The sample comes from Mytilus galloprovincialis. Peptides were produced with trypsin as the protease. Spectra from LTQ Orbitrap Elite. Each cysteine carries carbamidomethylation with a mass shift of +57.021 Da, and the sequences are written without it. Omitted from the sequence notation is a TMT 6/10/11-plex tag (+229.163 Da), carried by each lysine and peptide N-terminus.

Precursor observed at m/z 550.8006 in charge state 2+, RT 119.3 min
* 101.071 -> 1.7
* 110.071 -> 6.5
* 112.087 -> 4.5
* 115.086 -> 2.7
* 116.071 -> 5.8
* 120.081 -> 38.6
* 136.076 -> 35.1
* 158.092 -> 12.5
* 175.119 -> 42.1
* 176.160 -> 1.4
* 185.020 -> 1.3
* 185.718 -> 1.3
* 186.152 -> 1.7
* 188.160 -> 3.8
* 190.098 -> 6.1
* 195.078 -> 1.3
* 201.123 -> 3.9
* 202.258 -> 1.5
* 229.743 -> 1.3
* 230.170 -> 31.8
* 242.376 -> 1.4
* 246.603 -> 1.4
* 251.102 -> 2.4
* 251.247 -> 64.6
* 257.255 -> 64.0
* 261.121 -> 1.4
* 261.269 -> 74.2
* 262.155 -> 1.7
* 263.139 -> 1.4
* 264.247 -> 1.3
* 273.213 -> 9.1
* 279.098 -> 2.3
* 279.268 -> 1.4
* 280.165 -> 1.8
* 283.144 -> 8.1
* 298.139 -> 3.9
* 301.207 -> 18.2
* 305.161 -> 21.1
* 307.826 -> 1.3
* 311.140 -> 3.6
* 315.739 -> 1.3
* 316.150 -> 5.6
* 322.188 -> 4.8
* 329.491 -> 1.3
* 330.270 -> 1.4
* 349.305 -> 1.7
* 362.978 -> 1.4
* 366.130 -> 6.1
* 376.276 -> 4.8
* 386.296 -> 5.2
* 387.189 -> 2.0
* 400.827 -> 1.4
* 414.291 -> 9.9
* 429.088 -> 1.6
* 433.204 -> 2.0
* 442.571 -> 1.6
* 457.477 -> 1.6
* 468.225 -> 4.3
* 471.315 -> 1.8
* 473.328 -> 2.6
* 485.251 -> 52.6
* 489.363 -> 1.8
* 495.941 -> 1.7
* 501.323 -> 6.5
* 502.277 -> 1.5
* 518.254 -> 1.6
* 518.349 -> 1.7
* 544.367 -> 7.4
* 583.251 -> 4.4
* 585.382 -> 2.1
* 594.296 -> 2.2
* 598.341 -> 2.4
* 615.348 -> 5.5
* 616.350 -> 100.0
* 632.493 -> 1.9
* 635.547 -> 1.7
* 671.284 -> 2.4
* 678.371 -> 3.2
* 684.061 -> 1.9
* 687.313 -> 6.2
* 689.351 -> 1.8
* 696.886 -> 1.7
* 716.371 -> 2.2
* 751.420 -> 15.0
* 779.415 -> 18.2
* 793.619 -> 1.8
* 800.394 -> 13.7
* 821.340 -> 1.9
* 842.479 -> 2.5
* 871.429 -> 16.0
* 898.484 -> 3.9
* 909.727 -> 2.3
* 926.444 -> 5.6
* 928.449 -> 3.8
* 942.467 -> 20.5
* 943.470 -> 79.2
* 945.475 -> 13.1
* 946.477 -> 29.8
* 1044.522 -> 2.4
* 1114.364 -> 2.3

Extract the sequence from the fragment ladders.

Converting the precursor at m/z 550.8006 (2+) to neutral mass gives 1099.587 Da.

y ladder (C-terminus first), start = water + proton (19.018):
y1 175.119: +156.101 = R
y2 322.188: +147.069 = F
y3 485.251: +163.063 = Y
y5 687.313: +202.062 = perhaps A + M, or D + S (order unknown)
y6 800.394: +113.081 = L/I
How far from the last y ion to MH+? 300.20 = A with the terminal +229.16

b series, read from the N-terminus, starting from a proton (1.007):
b1 301.207: +300.200 = A with the terminal +229.16
b2 414.291: +113.084 = L/I
b3 501.323: +87.032 = S
b4 616.350: +115.027 = D
b5 779.415: +163.065 = Y
Last b ion to MH+ minus water: 303.17 = perhaps F + R (order unknown)

For the matched peptide, AISDYFR, the calculated mass is 1099.586 Da. Caveat: nothing in these steps tells L from I.

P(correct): 99%
Marked peaks:
immonium R-NH3: 112.087
immonium F: 120.081
immonium Y: 136.076
y1-NH3: 158.092
y1: 175.119
int. IS: 201.123
intact tag: 230.170
int. DY-CO: 251.102
a1: 273.213
int. DY: 279.098
int. YF-CO: 283.144
int. ISD-H2O: 298.139
b1: 301.207
y2-NH3: 305.161
int. YF: 311.140
int. ISD: 316.150
y2: 322.188
int. SDY: 366.130
a2: 386.296
b2: 414.291
y3-NH3: 468.225
a3: 473.328
y3: 485.251
b3: 501.323
y4-NH3: 583.251
b4-H2O: 598.341
b4: 616.350
y5: 687.313
a5: 751.420
b5: 779.415
y6: 800.394